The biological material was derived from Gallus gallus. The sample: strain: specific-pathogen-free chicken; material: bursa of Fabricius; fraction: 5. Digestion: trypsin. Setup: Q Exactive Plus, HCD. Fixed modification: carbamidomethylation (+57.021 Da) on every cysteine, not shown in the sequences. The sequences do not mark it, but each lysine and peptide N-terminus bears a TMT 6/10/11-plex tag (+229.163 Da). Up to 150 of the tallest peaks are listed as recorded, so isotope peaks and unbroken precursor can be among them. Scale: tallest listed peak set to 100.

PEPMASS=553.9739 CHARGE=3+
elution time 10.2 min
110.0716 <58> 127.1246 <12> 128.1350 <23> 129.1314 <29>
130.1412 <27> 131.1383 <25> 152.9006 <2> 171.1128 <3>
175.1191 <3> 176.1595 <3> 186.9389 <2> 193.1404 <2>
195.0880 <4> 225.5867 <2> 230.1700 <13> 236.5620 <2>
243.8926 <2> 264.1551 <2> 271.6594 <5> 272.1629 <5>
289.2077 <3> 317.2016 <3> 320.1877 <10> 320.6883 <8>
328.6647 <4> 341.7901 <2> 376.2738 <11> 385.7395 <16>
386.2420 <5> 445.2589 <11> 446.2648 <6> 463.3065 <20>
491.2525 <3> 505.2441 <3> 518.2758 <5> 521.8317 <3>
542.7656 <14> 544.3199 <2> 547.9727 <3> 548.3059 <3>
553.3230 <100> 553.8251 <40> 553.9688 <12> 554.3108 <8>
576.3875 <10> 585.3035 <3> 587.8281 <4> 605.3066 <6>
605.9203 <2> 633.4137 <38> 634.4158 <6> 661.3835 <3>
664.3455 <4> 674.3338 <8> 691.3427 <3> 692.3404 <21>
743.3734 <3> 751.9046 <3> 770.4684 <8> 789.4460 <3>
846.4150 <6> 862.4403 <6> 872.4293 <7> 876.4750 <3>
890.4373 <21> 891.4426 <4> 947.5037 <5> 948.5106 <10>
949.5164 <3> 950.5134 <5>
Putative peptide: SNSSSPTHGISK [0.99]
PTMs: only the fixed ones
Theoretical neutral mass: 1658.8993 Da
Precursor error: +0.3 ppm
Intensity explained: 60%
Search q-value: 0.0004
Species: Gallus gallus
Observed mass: 1658.900 Da
Residues the ladder does not order: N2-S3, P6-T7
Assignments: 376.2738 = y1, 463.3065 = y2, 576.3875 = y3, 633.4137 = y4, 770.4684 = y5, 385.7395 = y5²⁺, 317.2016 = b1, 518.2758 = b3, 605.3066 = b4, 692.3404 = b5, 890.4373 = b7, 542.7656 = b9²⁺, 674.3338 = b5-H2O, 872.4293 = b7-H2O, 505.2441 = b8-H2O²⁺, 289.2077 = a1, 664.3455 = a5, 862.4403 = a7, 547.9727 = parent-H2O³⁺, 553.9688 = parent³⁺, 171.1128 = int. GI, 195.0880 = int. HG, 110.0716 = immonium H, 230.1700 = cleaved tag, 127.1246 = reporter, 128.1350 = reporter, 129.1314 = reporter, 130.1412 = reporter, 131.1383 = reporter, 386.2420 = y5²⁺ 13C, 548.3059 = parent-H2O³⁺ 13C, 634.4158 = y4 13C, 891.4426 = b7 13C